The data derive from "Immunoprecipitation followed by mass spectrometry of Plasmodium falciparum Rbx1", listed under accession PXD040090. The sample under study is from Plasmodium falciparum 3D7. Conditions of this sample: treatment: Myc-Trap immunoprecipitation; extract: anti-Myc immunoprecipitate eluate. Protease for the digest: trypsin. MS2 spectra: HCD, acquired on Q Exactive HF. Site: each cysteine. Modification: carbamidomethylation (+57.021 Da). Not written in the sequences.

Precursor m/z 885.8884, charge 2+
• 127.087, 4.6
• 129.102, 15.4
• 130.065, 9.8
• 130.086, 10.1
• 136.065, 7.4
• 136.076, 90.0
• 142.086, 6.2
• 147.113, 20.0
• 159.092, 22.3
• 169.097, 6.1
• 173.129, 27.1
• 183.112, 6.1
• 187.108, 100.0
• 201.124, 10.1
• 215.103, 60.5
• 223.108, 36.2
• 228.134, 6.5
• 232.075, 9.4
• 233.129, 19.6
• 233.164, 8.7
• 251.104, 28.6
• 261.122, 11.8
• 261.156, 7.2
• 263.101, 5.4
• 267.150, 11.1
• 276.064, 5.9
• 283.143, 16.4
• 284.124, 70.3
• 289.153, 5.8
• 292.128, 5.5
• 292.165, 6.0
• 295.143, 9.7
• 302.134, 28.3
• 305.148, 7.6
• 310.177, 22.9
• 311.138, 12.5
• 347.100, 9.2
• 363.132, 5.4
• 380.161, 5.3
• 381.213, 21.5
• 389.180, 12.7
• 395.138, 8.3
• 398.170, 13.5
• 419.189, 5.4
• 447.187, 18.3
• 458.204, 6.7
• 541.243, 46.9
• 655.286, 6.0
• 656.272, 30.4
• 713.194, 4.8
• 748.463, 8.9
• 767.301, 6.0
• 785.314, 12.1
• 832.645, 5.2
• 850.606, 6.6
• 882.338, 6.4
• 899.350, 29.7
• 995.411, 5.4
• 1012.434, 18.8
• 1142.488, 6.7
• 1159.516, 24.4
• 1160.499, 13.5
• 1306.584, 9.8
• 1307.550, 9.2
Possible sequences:
#1 DVSYFFLNEN[+0.9840]CAYK	almost certain, 99%
Mods: deamidation on N10 | Theoretical neutral mass: 1769.7607 Da | Explained intensity: 77% | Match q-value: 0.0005 | Residues whose order the peaks leave open: D1-V2
Matched peaks:
y1-H2O 129.102
y1-NH3 130.086
immonium Y 136.076
y1 147.113
a2 187.108
b2 215.103
int. SY-CO 223.108
int. LN 228.134
int. CA 232.075
int. SY 251.104
int. FF-CO 267.150
int. N[+0.9840]C 276.064
int. YF-CO 283.143
b3-H2O 284.124
y2-H2O 292.165
int. FF 295.143
b3 302.134
y2 310.177
int. YF 311.138
int. N[+0.9840]CA 347.100
int. SYF-H2O 380.161
y3 381.213
int. CAY 395.138
int. SYF 398.170
b4-H2O 447.187
y4 541.243
y5 656.272
y6-H2O 767.301
y6 785.314
y7-NH3 882.338
y7 899.350
y8-NH3 995.411
y8 1012.434
y9-NH3 1142.488
y9 1159.516
y10 1306.584